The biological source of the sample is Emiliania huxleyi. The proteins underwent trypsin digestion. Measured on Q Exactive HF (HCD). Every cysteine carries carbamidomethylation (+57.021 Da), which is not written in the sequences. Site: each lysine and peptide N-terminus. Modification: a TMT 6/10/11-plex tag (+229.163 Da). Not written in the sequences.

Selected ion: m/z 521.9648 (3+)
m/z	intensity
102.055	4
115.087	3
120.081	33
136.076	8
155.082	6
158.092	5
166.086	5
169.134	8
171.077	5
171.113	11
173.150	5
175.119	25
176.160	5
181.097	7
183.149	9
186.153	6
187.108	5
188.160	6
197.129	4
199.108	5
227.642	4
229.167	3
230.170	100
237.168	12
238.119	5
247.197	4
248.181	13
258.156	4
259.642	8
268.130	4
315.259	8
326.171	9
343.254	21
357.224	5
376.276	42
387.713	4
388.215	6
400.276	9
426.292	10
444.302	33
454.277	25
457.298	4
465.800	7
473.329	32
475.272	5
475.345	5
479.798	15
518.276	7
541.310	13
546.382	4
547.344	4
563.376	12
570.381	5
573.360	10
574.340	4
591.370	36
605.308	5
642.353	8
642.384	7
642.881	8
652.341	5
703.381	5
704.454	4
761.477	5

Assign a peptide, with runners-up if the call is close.
  ITFIGPTSPVM[Oxidation]R (confidence 99%)

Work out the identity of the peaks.
175.12: y1 | 518.28: y4 | 259.64: y4++ | 605.31: y5 | 343.25: b1 | 444.30: b2 | 591.37: b3 | 704.45: b4 | 761.48: b5 | 158.09: y1-NH3 | 258.16: y2-CH4SO | 357.22: y3-CH4SO | 454.28: y4-CH4SO | 227.64: y4-CH4SO++ | 541.31: y5-CH4SO | 642.35: y6-CH4SO | 426.29: b2-H2O | 573.36: b3-H2O | 315.26: a1 | 563.38: a3 | 120.08: Imm-F | 230.17: whole tag